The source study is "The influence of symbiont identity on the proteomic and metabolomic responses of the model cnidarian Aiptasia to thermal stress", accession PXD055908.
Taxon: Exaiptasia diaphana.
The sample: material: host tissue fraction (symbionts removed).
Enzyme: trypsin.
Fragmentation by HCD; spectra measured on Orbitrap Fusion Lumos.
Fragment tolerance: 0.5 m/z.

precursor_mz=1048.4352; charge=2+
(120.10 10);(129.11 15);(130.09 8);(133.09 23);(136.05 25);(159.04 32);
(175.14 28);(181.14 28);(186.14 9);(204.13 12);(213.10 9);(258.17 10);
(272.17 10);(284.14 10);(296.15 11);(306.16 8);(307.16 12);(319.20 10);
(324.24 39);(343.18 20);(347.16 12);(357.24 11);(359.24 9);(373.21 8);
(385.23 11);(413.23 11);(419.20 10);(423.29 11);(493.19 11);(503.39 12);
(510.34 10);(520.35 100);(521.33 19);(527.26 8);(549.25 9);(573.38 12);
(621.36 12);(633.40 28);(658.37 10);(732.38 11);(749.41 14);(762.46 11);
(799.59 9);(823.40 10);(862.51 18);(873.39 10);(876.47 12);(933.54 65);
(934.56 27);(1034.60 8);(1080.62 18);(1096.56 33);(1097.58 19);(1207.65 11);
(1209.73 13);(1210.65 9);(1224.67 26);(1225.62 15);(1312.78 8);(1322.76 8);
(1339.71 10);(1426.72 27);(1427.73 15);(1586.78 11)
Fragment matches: y4 (520.35); y8 (933.54); b2 (324.24); y9 (1096.56); immonium W (159.04); y1 (175.14); y5 (633.40); y8 13C (934.56); y12 (1426.72); y10 (1224.67); y9 13C (1097.58); y4 13C (521.33); y12 13C (1427.73); y10 13C (1225.62); y7 (876.47); y4-NH3 (503.39); y6 (762.46); a2 (296.15); y13 (1586.78); y10-NH3 (1207.65); y3 (423.29); immonium F (120.10); y11 (1339.71); y2-H2O (258.17); b3 (510.34); b2-H2O (306.16)
Sequence: YC(+57.02)WC(+57.02)SDQYGNELPFTR
Reliability: 99%
Could also be: none in contention
PTMs: carbamidomethylation on C2 and carbamidomethylation on C4
Molecular formula: C92H126N24O29S2
Error: -0.3 ppm
Explained intensity: 56%
From protein: Uncharacterized protein (A0A913YQH4)
Taxon: Exaiptasia diaphana
Precursor neutral mass: 2094.856 Da